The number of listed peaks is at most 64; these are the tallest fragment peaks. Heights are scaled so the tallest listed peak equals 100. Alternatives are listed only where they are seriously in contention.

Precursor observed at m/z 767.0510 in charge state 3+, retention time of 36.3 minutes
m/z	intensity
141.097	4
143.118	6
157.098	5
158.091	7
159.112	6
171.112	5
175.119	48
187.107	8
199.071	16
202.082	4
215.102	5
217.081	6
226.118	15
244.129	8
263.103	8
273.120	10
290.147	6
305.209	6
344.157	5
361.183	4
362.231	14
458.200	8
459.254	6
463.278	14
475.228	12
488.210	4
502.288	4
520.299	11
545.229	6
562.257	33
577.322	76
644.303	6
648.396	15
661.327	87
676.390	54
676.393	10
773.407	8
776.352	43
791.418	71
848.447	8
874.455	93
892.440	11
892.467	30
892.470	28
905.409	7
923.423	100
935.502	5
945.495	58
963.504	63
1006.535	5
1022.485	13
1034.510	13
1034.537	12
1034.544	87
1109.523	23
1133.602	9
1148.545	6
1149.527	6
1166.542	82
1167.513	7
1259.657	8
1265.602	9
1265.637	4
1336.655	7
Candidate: (+304.21)-GTGGVDTAAVGSVFDVSNADR (almost certain)
Theoretical neutral mass: 2298.1395 Da | Intensity explained: 88% | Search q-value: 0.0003 | From protein: Creatine kinase M-type (CKB, A0ABI7XVN2) | Location: 367-387 | Organism: Felis catus | Measured neutral mass: 2298.131 Da | Order taken from the database: none
Peaks accounted for: y(8) at 923.423; b(7)-H2O at 874.455; b(9) at 1034.544; y(6) at 661.327; y(11) at 1166.542; b(4) at 577.322; b(6) at 791.418; b(8) at 963.504; b(8)-H2O at 945.495; y(1) at 175.119; y(7) at 776.352; y(5) at 562.257; b(7) at 892.467; y(10) at 1109.523; internal-DT-H2O at 199.071; internal-TAA-H2O at 226.118; a(5) at 648.396; b(1) at 362.231; b(2) at 463.278; y(9) at 1022.485; y(4) at 475.228; b(3) at 520.299; y(2)-NH3 at 273.120; b(5) at 676.393; y(12) at 1265.602; b(10) at 1133.602; internal-FD at 263.103; b(6)-H2O at 773.407; y(4)-NH3 at 458.200; b(12)-H2O at 1259.657; internal-SV at 187.107; internal-TAA at 244.129; y(13) at 1336.655; y(1)-NH3 at 158.091; y(8)-H2O at 905.409; y(6)-NH3 at 644.303; internal-DT at 217.081; y(2) at 290.147; y(11)-H2O at 1148.545; internal-SV-CO at 159.112; y(5)-NH3 at 545.229; y(11)-NH3 at 1149.527; internal-AV-CO at 143.118; internal-GV at 157.098; y(3)-NH3 at 344.157; internal-AV at 171.112; internal-VD at 215.102; internal-SN at 202.082; y(3) at 361.183; b(3)-H2O at 502.288

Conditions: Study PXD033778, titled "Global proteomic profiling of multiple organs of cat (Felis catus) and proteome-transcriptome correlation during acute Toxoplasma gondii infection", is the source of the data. Species sampled: Felis catus. The sample: time: 7 days post-infection. The digesting enzyme was trypsin. The peptides were measured on TripleTOF 5600.